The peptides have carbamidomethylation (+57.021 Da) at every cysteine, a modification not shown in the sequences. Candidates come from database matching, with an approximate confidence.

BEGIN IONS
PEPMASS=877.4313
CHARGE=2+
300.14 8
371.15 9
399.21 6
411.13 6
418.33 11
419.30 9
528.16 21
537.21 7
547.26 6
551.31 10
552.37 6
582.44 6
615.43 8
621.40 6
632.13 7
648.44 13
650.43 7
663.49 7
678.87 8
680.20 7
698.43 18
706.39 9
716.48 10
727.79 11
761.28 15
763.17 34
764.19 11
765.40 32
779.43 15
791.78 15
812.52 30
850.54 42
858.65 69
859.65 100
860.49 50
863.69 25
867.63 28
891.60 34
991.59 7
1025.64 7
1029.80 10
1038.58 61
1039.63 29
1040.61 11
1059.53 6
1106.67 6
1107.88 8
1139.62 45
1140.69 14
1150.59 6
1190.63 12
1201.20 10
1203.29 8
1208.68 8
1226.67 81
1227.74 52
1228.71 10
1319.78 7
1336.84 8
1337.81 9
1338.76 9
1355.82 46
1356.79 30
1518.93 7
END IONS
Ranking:
1. LN[Deamidated]AVESTFQDTESIAK (confidence 95%)
Chemical formula: C75H120N18O30; Error: +3.6 ppm; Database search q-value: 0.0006; Measured neutral mass: 1752.848 Da; Residues whose order the peaks leave open: L1-A3, S13-K16
Ions assigned:
* 300.14 = b_3
* 371.15 = a_4
* 399.21 = b_4
* 418.33 = y_4
* 528.16 = b_5
* 547.26 = y_5
* 615.43 = b_6
* 648.44 = y_6
* 698.43 = b_7-H2O
* 716.48 = b_7
* 727.79 = y_13²⁺
* 763.17 = y_7 or y_14²⁺
* 863.69 = b_8
* 891.60 = y_8
* 991.59 = b_9
* 1038.58 = y_9
* 1039.63 = y_9 iso1
* 1106.67 = b_10
* 1139.62 = y_10
* 1140.69 = y_10 iso1
* 1190.63 = b_11-NH3
* 1208.68 = y_11-H2O
* 1226.67 = y_11
* 1227.74 = y_11 iso1
* 1319.78 = b_12-NH3
* 1336.84 = b_12
* 1337.81 = y_12-H2O
* 1338.76 = y_12-NH3
* 1355.82 = y_12
* 1356.79 = y_12 iso1
* 1518.93 = b_14-H2O

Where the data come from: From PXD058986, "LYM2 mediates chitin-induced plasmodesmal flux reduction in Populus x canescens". This one is from Populus tremula x Populus alba. Sample conditions: strain: INRA 717-1B4; material: leaf; extract: chitin bead affinity pull-down, SDS-PAGE gel slice in-gel tryptic digest. Protease: trypsin. Note that the instrument was LTQ Orbitrap Velos. The fragment scans are low resolution (about ±0.5 m/z).